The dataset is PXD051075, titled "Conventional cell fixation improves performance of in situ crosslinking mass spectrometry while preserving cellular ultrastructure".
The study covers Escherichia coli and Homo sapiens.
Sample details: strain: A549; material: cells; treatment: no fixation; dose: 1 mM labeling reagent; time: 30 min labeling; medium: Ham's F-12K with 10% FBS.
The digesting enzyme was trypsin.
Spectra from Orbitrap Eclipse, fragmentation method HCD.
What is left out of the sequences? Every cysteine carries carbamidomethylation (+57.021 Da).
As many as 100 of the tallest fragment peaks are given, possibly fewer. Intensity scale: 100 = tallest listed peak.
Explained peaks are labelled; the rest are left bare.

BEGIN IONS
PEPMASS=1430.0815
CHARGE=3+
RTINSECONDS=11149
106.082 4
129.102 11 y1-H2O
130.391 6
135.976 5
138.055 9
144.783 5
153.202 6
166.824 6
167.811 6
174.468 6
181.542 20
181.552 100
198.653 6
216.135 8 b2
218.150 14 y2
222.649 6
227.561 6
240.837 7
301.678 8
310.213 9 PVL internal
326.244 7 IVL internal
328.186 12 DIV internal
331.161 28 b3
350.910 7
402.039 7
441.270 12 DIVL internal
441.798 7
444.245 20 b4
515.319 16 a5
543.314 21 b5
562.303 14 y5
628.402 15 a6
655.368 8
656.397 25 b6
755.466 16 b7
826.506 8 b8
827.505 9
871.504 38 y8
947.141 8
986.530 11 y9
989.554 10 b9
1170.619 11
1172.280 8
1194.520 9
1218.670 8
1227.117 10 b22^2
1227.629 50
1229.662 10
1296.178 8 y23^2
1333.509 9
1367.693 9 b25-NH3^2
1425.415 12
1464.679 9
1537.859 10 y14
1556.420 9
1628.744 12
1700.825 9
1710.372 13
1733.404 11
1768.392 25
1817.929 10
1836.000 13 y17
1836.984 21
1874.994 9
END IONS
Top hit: SKDIVLVAYSALGSHREEPWVDPNSPVLLEDPVLCALAK
Match confidence: 90%
Precursor error: -0.5 ppm; Share of listed intensity explained: 41%; Bond coverage: 15 of 38; Neutral mass: 4287.223 Da